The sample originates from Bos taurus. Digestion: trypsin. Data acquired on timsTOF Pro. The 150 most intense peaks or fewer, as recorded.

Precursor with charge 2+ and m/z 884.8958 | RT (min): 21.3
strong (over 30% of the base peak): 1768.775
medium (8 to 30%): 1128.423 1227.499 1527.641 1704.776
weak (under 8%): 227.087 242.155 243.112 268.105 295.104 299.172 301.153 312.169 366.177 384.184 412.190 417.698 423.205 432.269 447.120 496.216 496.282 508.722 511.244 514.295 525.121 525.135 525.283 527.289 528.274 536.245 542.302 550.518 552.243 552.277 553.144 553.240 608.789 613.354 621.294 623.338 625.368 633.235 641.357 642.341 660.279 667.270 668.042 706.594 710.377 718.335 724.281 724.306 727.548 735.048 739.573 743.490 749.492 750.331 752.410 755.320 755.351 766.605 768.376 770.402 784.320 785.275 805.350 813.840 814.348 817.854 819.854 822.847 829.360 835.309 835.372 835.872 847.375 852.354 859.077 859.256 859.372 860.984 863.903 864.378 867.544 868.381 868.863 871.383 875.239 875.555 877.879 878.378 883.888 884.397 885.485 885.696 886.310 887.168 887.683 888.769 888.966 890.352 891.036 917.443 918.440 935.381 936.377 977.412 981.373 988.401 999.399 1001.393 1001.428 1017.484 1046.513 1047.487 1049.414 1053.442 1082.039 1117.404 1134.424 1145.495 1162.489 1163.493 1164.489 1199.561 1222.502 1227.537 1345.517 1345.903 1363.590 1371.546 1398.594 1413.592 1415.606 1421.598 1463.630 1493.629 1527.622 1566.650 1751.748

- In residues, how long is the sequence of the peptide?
  16 amino acid residues.

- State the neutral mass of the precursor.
  Computed: 1767.777 Da. Method: (m/z − 1.00728) × 2.

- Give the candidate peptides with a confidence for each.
  IQGGSVVEM[Oxidation]QGDEM[Oxidation]TR [confident, 99%]

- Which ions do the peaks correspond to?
  y3 (423.21); y4 (552.24); y5 (667.27); y6 (724.28); y7 (852.35); y8 (999.40); y9 (1128.42); y10 (1227.50); y12 (1413.59); y14 (1527.64); b3 (299.17); b6 (542.30); b7 (641.36); b8 (770.40); b9 (917.44); b14 (1493.63); y7-NH3 (835.31); y8-H2O (981.37); y10-CH4SO (1163.49); y14-H2O²⁺ (755.32); y15-NH3²⁺ (819.85); b7-H2O (623.34); a6 (514.30); parent (1768.78); int(GGSV) (301.15); y10-CH4SO isotope (1164.49)